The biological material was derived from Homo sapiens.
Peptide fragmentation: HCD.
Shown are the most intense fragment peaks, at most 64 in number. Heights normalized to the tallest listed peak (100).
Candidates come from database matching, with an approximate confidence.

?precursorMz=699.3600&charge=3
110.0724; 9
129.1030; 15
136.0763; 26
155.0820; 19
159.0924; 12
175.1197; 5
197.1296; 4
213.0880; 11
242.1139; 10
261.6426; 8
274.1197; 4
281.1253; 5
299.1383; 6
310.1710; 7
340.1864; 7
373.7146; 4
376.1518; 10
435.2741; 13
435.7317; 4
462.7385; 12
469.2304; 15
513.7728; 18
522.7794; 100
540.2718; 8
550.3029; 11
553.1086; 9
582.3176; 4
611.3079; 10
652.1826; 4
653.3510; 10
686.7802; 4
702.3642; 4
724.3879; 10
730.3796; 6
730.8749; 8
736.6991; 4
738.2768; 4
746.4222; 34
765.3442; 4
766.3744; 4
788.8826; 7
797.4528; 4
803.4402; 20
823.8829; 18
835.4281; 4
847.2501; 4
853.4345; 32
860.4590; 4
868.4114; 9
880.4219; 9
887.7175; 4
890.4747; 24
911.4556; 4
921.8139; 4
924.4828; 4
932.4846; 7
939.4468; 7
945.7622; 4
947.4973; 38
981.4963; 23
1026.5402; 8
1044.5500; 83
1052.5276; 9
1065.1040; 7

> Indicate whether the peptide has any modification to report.
None to report.

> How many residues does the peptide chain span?
21 residues in total.

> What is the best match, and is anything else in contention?
LPELEAAEAGAPGSGPVDLFR
Confidence: high
Other possibilities: n/a

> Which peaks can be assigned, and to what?
int(PG) = 155.08 | y1 = 175.12 | int(PV) = 197.13 | int(PGS) = 242.11 | int(PGSG) = 299.14 | b3 = 340.19 | y6(2+) = 373.71 | y3 = 435.27 | int(PELE) = 469.23 | y10-H2O(2+) = 513.77 | y10(2+) = 522.78 | int(PELEA) = 540.27 | y4 = 550.30 | b5 = 582.32 | int(PELEAA) = 611.31 | b6 = 653.35 | b7 = 724.39 | y6 = 746.42 | y7 = 803.44 | b8-H2O = 835.43 | b8 = 853.43 | y8 = 890.47 | b9 = 924.48 | y9 = 947.50 | b10 = 981.50 | y10-H2O = 1026.54 | y10 = 1044.55 | b11 = 1052.53

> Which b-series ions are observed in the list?
b3, b5, b6, b7, b8, b9, b10 and b11.